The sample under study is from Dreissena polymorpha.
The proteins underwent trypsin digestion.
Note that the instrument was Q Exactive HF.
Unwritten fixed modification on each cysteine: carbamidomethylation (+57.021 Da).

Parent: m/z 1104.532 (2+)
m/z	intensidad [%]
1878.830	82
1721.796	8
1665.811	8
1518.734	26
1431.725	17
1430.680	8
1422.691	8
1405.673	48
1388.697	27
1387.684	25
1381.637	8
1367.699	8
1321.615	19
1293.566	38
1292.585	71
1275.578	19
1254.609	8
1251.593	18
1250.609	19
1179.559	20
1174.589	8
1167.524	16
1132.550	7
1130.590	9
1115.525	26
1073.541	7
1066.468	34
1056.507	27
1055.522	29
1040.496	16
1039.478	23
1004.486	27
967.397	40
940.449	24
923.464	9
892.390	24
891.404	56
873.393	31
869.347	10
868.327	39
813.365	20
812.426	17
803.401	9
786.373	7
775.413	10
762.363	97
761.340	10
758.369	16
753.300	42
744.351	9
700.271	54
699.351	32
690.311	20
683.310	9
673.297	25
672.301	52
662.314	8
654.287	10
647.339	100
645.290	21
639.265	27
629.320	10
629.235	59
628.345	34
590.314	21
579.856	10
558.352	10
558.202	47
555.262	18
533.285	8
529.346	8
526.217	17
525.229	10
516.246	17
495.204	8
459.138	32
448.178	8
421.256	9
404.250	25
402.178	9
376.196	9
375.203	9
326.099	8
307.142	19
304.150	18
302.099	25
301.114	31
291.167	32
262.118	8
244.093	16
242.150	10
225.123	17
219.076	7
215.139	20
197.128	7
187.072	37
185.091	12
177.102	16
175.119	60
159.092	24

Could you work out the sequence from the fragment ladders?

A neutral mass of 2207.049 Da follows from the precursor at m/z 1104.532 with charge 2+.

For the y series, read from the C-terminus and start from water plus a proton (19.018):
y 291.167: +272.149 = a gap, left open
y 404.250: +113.083 = L/I
y 533.285: +129.035 = E
y 590.314: +57.029 = G
y 647.339: +57.025 = G
y 762.363: +115.024 = a mass that would fit D
y 891.404: +129.041 = E
y 1004.486: +113.082 = L/I
y 1132.550: +128.064 = Q
y 1292.585: +160.035 = C(+57.02)
y 1405.673: +113.088 = L/I
y 1665.811: +260.138 = possibly F + L/I, or L/I + M(+15.99)
Beyond the last y ion, up to the whole peptide (MH+): 542.25 = a gap, left open

b ions: N-terminus first, starting mass one proton (1.007):
b 690.311: +689.304 = a gap, left open
b 803.401: +113.090 = L/I

Between the cleavages of b 690.311 and y 1665.811, by the precursor mass: 147.06 = F

From these steps alone: [gap 542.25]FLLCQLE[gap 115.024]GGEL[gap 272.149]. Each L may be isoleucine.

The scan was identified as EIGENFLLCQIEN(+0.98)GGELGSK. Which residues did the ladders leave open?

- EIGEN: calculated 542.234, observed 542.25
- N(+0.98): calculated 115.027, observed 115.024
- GSK: calculated 272.148, observed 272.149
Calculated mass 2207.042 Da; observed 2207.049 Da.

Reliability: 0.99
Fragment annotation: a2 = 215.139; b2-H2O = 225.123; internal GGE = 244.093; y3 = 291.167; internal GEN = 301.114; internal EN(+0.98)G = 302.099; internal NFL = 375.203; internal LCQ = 402.178; y4 = 404.250; b5-H2O = 525.229; b5-NH3 = 526.217; y5 = 533.285; y6 = 590.314; y7-H2O = 629.320; y7 = 647.339; a6 = 662.314; b6-H2O = 672.301; b6 = 690.311; y8-H2O = 744.351; y8 = 762.363; b7-NH3 = 786.373; b7 = 803.401; y9-H2O = 873.393; y9 = 891.404; y10 = 1004.486; y11-NH3 = 1115.525; y11 = 1132.550; y12 = 1292.585; y13 = 1405.673; y14 = 1518.734; y15 = 1665.811